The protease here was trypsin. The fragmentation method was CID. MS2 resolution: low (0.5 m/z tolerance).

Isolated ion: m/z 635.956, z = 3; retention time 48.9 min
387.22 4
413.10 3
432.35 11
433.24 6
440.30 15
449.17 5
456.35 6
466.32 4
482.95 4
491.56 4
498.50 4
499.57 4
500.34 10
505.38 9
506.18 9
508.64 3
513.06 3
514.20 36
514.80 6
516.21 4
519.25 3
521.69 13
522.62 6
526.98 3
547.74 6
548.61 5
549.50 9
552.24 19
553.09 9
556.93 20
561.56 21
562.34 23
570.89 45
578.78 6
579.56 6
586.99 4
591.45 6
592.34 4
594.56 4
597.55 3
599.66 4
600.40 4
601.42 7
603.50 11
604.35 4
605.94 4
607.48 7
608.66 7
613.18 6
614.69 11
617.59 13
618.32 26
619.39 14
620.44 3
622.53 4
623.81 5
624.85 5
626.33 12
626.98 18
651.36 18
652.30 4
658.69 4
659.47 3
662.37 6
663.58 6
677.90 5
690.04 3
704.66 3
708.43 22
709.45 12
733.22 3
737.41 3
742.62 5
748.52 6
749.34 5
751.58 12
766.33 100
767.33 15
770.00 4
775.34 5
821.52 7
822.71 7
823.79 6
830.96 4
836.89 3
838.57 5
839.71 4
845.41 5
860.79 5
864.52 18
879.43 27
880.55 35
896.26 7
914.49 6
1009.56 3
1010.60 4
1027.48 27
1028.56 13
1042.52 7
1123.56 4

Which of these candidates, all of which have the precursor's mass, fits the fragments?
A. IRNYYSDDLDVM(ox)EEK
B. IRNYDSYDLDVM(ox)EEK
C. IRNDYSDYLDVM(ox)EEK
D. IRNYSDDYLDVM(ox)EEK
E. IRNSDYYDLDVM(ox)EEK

C, namely IRNDYSDYLDVM(ox)EEK. Compare the matched b and y ions: 13 for A, 17 for B, 21 for C, 18 for D and 14 for E.

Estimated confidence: secure, 99%
What each peak is:
- 552.24: y4
- 651.36: y5
- 766.33: y6
- 879.43: y7
- 440.30: y7(2+)
- 1042.52: y8
- 521.69: y8(2+)
- 662.37: b5
- 864.52: b7
- 1027.48: b8
- 514.20: b8(2+)
- 570.89: b9(2+)
- 751.58: b12(2+)
- 880.55: b14(2+)
- 387.22: y3-18
- 505.38: b8-18(2+)
- 553.09: y4 iso1
- 652.30: y5 iso1
- 767.33: y6 iso1
- 1028.56: b8 iso1